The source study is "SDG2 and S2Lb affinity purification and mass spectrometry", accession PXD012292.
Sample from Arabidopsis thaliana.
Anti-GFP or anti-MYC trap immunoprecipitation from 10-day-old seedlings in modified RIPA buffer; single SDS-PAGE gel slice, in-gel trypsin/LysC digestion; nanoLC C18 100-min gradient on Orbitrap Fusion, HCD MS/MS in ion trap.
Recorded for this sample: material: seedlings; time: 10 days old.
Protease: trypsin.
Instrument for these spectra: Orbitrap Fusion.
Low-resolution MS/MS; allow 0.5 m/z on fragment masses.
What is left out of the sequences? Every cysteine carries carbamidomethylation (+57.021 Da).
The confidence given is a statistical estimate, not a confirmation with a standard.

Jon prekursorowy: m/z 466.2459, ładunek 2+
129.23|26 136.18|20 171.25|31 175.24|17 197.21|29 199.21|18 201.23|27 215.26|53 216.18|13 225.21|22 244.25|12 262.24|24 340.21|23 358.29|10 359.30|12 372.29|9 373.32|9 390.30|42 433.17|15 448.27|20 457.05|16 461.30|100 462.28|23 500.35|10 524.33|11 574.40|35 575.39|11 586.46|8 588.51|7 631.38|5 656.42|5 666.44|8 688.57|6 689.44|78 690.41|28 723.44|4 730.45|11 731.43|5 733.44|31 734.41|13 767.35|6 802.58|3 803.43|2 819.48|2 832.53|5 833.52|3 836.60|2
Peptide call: ELDLAQSR (confidence 99%)
PTMs: none
Molecular formula: C38H66N12O15
Mass error: +0.2 ppm
Matched intensity: 59%
Explained peaks: y1 175.24, a2 215.26, b2-H2O 225.21, y2-H2O 244.25, y2 262.24, b3-H2O 340.21, b3 358.29, y3-H2O 372.29, y3-NH3 373.32, y3 390.30, y4 461.30, y4 iso1 462.28, b5-H2O 524.33, y5 574.40, y5 iso1 575.39, y6 689.44, y6 iso1 690.41, y7 802.58, y7 iso1 803.43